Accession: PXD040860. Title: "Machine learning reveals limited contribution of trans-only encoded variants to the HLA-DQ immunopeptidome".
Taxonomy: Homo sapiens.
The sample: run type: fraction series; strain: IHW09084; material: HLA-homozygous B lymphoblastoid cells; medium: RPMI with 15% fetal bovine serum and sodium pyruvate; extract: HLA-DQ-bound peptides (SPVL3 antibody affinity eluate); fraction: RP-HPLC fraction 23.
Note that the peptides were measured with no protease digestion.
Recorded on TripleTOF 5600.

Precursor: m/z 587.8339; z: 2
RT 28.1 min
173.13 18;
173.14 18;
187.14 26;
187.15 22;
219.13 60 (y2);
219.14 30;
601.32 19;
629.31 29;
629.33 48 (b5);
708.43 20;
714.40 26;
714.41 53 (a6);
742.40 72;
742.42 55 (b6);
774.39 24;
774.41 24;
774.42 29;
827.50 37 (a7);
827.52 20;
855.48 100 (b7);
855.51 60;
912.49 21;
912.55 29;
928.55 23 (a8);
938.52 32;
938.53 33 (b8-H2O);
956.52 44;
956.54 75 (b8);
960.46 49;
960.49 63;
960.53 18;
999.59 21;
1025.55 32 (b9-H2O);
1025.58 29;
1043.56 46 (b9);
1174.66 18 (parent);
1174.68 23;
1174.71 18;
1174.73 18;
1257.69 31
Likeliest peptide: TEIREIITSI
Est. probability: 99%
Competing matches: -
PTMs: none | Precursor mass error: -6.2 ppm | Intensity explained: 41% | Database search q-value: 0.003 | Protein's organism: Homo sapiens | Measured neutral mass: 1173.653 Da